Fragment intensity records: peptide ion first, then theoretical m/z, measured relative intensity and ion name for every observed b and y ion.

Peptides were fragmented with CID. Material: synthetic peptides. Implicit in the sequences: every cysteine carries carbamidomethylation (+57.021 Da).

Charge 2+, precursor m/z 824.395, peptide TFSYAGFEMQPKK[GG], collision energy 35
249.1234; 3 <b2>,
261.1557; 11 <y1>,
336.1554; 4 <b3>,
389.2507; 9 <y2>,
486.3035; 100 <y3>,
499.2187; 2 <b4>,
539.7711; 2 <y8++>,
570.2559; 4 <b5>,
575.2897; 5 <y9++>,
614.3621; 10 <y4>,
627.2773; 3 <b6>,
656.8214; 12 <y10++>,
694.3212; 2 <b12++>,
700.3373; 44 <y11++>,
745.4025; 35 <y5>,
774.3457; 13 <b7>,
874.4451; 31 <y6>,
903.3883; 6 <b8>,
1021.5135; 23 <y7>,
1034.4288; 6 <b9>,
1078.5350; 67 <y8>,
1149.5721; 33 <y9>,
1162.4874; 27 <b10>,
1259.5402; 1 <b11>,
1312.6354; 7 <y10>,
1387.6351; 4 <b12>,
1399.6675; 9 <y11>

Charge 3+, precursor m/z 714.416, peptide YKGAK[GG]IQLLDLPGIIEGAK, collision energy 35
275.1714; 1 <y3>,
292.1656; 3 <b2>,
392.7318; 18 <y8++>,
404.2140; 2 <y4>,
420.2242; 2 <b4>,
449.2738; 4 <y9++>,
452.2560; 3 <b7++>,
508.7980; 14 <b8++>,
517.2980; 4 <y5>,
563.3293; 1 <y11++>,
565.3400; 28 <b9++>,
619.8714; 2 <y12++>,
622.8535; 32 <b10++>,
630.3821; 3 <y6>,
662.3621; 3 <b5>,
679.3956; 81 <b11++>,
683.9006; 35 <y13++>,
687.4036; 13 <y7>,
727.9219; 2 <b12++>,
756.4327; 3 <b13++>,
775.4461; 7 <b6>,
784.4564; 100 <y8>,
812.9747; 6 <b14++>,
861.5117; 2 <y15++>,
869.5167; 6 <b15++>,
897.5404; 12 <y9>,
903.5047; 6 <b7>,
925.5410; 6 <y17++>,
934.0380; 3 <b16++>,
962.5488; 1 <b17++>,
998.0673; 3 <b18++>,
1012.5673; 27 <y10>,
1016.5887; 4 <b8>,
1125.6514; 7 <y11>,
1129.6729; 1 <b9>,
1238.7355; 2 <y12>,
1244.6997; 2 <b10>,
1357.7838; 4 <b11>

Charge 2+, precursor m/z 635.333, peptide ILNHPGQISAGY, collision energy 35
182.0812; 5 <y1>,
227.1754; 4 <b2>,
239.1026; 31 <y2>,
310.1397; 15 <y3>,
341.2183; 3 <b3>,
380.7086; 1 <b7++>,
397.1718; 22 <y4>,
437.2507; 5 <b8++>,
465.2274; 5 <y9++>,
478.2773; 17 <b4>,
480.7667; 10 <b9++>,
510.2558; 17 <y5>,
516.2853; 38 <b10++>,
522.2489; 36 <y10++>,
544.7960; 66 <b11++>,
575.3300; 4 <b5>,
578.7909; 12 <y11++>,
695.3359; 2 <y7>,
760.4100; 41 <b7>,
792.3887; 31 <y8>,
873.4941; 100 <b8>,
929.4476; 8 <y9>,
960.5261; 52 <b9>,
1031.5632; 48 <b10>,
1043.4905; 24 <y10>,
1088.5847; 23 <b11>,
1156.5746; 3 <y11>

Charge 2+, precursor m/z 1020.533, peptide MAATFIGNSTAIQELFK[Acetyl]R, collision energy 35
345.2245; 20 <y2>,
375.1697; 1 <b4>,
492.2929; 34 <y3>,
522.2381; 2 <b5>,
574.3271; 5 <y9++>,
605.3770; 35 <y4>,
617.8431; 4 <y10++>,
635.3221; 12 <b6>,
674.8646; 3 <y11++>,
692.3436; 7 <b7>,
703.3754; 2 <y12++>,
734.4196; 23 <y5>,
759.9174; 11 <y13++>,
806.3865; 18 <b8>,
833.4516; 14 <y14++>,
862.4781; 62 <y6>,
883.9754; 6 <y15++>,
893.4186; 10 <b9>,
919.4940; 11 <y16++>,
933.4769; 4 <b17++>,
955.0125; 6 <y17++>,
975.5622; 46 <y7>,
994.4662; 16 <b10>,
1046.5994; 34 <y8>,
1065.5034; 6 <b11>,
1147.6470; 19 <y9>,
1178.5874; 17 <b12>,
1234.6790; 34 <y10>,
1306.6460; 13 <b13>,
1348.7219; 33 <y11>,
1405.7434; 100 <y12>,
1435.6886; 9 <b14>,
1518.8275; 25 <y13>,
1548.7727; 18 <b15>,
1665.8959; 5 <y14>,
1695.8411; 7 <b16>,
1766.9436; 1 <y15>,
1865.9467; 6 <b17>

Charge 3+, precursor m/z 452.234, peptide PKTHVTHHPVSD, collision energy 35
221.0768; 23 <y2>,
282.1686; 6 <b5++>,
320.1452; 1 <y3>,
332.6925; 1 <b6++>,
346.1616; 1 <y6++>,
396.6854; 3 <y7++>,
417.1980; 14 <y4>,
446.2196; 21 <y8++>,
469.7514; 28 <b8++>,
518.2778; 7 <b9++>,
554.2569; 15 <y5>,
563.3300; 3 <b5>,
565.2729; 10 <y10++>,
567.8120; 100 <b10++>,
611.3280; 18 <b11++>,
629.3204; 4 <y11++>,
792.3635; 4 <y7>

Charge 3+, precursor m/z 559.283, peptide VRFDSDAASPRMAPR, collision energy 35
175.1190; 3 <y1>,
256.1768; 2 <b2>,
272.1717; 4 <y2>,
343.2088; 2 <y3>,
364.2052; 5 <y6++>,
396.1878; 2 <b7++>,
403.2452; 2 <b3>,
407.7213; 1 <y7++>,
443.2398; 2 <y8++>,
474.2493; 7 <y4>,
475.2223; 3 <b9++>,
478.7584; 100 <y9++>,
518.2722; 13 <b4>,
523.7487; 3 <b10++>,
536.2719; 6 <y10++>,
579.7878; 16 <y11++>,
601.7993; 4 <b11++>,
605.3042; 3 <b5>,
630.3504; 1 <y5>,
637.3013; 7 <y12++>,
667.3195; 3 <b12++>,
702.8381; 14 <b13++>,
710.8355; 27 <y13++>,
720.3311; 50 <b6>,
751.3644; 6 <b14++>,
788.8861; 3 <y14++>,
791.3682; 5 <b7>,
862.4053; 5 <b8>,
949.4374; 2 <b9>

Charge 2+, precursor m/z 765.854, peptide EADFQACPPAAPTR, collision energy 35
276.1666; 2 <y2>,
355.2032; 1 <y7++>,
373.2194; 22 <y3>,
435.2185; 2 <y8++>,
444.2565; 15 <y4>,
463.1823; 2 <b4>,
515.2936; 1 <y5>,
534.7664; 1 <y10++>,
591.2409; 6 <b5>,
608.3006; 3 <y11++>,
612.3464; 5 <y6>,
662.2780; 12 <b6>,
665.8141; 2 <y12++>,
701.3326; 6 <y13++>,
709.3992; 100 <y7>,
822.3087; 39 <b7>,
869.4298; 25 <y8>,
919.3615; 2 <b8>,
940.4669; 19 <y9>,
1068.5255; 5 <y10>,
1087.4513; 10 <b10>,
1158.4884; 18 <b11>,
1356.5889; 1 <b13>

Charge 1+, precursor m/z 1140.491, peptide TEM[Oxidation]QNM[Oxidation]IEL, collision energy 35
378.1329; 2 <b3>,
506.1915; 5 <b4>,
521.2640; 3 <y4>,
620.2344; 10 <b5>,
635.3069; 10 <y5>,
763.3655; 12 <y6>,
767.2698; 35 <b6>,
880.3539; 85 <b7>,
910.4009; 50 <y7>,
1009.3965; 100 <b8>

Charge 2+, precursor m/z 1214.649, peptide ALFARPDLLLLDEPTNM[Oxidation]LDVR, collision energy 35
559.3351; 7 <b5>,
771.4148; 43 <b7>,
772.9031; 18 <y13++>,
961.4772; 11 <y8>,
1090.5198; 39 <y9>,
1110.6670; 4 <b10>,
1338.7780; 100 <b12>,
1467.8206; 18 <b13>,
1657.8829; 14 <y14>

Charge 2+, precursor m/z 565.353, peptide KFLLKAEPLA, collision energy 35
203.1390; 5 <y2>,
276.1707; 7 <b2>,
300.1918; 28 <y3>,
371.2289; 6 <y7++>,
389.2547; 10 <b3>,
429.2344; 3 <y4>,
464.2867; 11 <b8++>,
500.2715; 5 <y5>,
501.3051; 2 <y9++>,
502.3388; 13 <b4>,
520.8288; 100 <b9++>,
628.3665; 12 <y6>,
630.4337; 11 <b5>,
701.4709; 2 <b6>,
741.4505; 14 <y7>,
830.5134; 32 <b7>,
854.5346; 25 <y8>,
927.5662; 3 <b8>,
1001.6030; 60 <y9>

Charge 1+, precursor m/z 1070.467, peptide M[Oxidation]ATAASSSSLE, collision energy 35
462.2017; 19 <b5>,
549.2337; 14 <b6>,
609.2726; 21 <y6>,
636.2657; 16 <b7>,
680.3098; 21 <y7>,
723.2978; 19 <b8>,
751.3469; 16 <y8>,
810.3298; 28 <b9>,
852.3945; 30 <y9>,
923.4139; 100 <b10>